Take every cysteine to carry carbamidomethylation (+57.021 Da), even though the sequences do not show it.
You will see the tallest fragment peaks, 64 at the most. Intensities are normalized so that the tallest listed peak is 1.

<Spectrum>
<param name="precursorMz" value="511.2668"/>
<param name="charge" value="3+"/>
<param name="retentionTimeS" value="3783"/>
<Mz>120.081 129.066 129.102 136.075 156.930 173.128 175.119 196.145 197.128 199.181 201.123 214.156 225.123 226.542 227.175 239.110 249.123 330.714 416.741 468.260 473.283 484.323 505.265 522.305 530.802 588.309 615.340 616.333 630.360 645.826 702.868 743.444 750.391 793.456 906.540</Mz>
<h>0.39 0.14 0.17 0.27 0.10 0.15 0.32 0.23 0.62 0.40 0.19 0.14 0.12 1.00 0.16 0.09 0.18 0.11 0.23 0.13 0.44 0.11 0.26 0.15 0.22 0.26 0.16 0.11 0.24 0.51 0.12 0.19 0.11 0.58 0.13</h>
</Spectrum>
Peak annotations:
* 175.119 = y1
* 416.741 = y7++
* 473.283 = y8++
* 530.802 = y9++
* 588.309 = y10++
* 645.826 = y11++
* 468.260 = y4-NH3
* 615.340 = y5-NH3
* 225.123 = b2-NH3
* 214.156 = a2
* 505.265 = parent-H2O+++
* 120.081 = immonium F
First choice: QLDDDLSIFGRPR
Posterior probability: 0.99
Modifications: none | Chemical formula: C66H106N20O22 | Theoretical neutral mass: 1530.7791 Da | Intensity explained: 36% | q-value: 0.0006 | Observed mass: 1530.779 Da | Order taken from the database: Q1-L2, S7-P12

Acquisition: Organism: Fomitopsis pinicola. Digested with trypsin. Mass spectrometer: Orbitrap Exploris 480.